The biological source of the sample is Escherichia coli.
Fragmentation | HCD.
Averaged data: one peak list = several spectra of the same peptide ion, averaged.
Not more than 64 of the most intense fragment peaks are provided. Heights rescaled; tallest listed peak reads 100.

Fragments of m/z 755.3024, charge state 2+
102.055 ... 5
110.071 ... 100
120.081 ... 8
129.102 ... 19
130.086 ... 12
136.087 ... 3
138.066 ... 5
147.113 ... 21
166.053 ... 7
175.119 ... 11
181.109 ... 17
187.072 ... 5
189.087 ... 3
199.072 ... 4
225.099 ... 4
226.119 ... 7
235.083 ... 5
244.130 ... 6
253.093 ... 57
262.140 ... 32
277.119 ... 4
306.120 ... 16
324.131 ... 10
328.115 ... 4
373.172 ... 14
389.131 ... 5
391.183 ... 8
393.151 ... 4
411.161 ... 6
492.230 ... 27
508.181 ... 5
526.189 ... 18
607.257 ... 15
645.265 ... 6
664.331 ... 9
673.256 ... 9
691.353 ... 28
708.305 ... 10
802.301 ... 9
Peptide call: HDASDFETN[Deamidated]TEDK, 99%
Modified residues: deamidation on N9
Elemental formula: C61H88N16O29
Protein: Disulfide-bond oxidoreductase YghU (yghU, Q46845)
Interpreted peaks:
102.055 ... 5 "immonium E"
110.071 ... 100 "immonium H"
120.081 ... 8 "immonium F"
129.102 ... 19 "y1-18"
130.086 ... 12 "y1-17"
136.087 ... 3 "unassigned"
138.066 ... 5 "unassigned"
147.113 ... 21 "y1"
166.053 ... 7 "unassigned"
175.119 ... 11 "unassigned"
181.109 ... 17 "unassigned"
187.072 ... 5 "internal-DA"
189.087 ... 3 "unassigned"
199.072 ... 4 "unassigned"
225.099 ... 4 "a2"
226.119 ... 7 "unassigned"
235.083 ... 5 "b2-18"
244.130 ... 6 "y2-18"
253.093 ... 57 "b2"
262.140 ... 32 "y2"
277.119 ... 4 "internal-FE"
306.120 ... 16 "b3-18"
324.131 ... 10 "b3"
328.115 ... 4 "unassigned"
373.172 ... 14 "y3-18"
389.131 ... 5 "internal-DASD"
391.183 ... 8 "y3"
393.151 ... 4 "b4-18"
411.161 ... 6 "b4"
492.230 ... 27 "y4"
508.181 ... 5 "b5-18"
526.189 ... 18 "b5"
607.257 ... 15 "y5"
645.265 ... 6 "a6"
664.331 ... 9 "unassigned"
673.256 ... 9 "b6"
691.353 ... 28 "unassigned"
708.305 ... 10 "y6"
802.301 ... 9 "b7"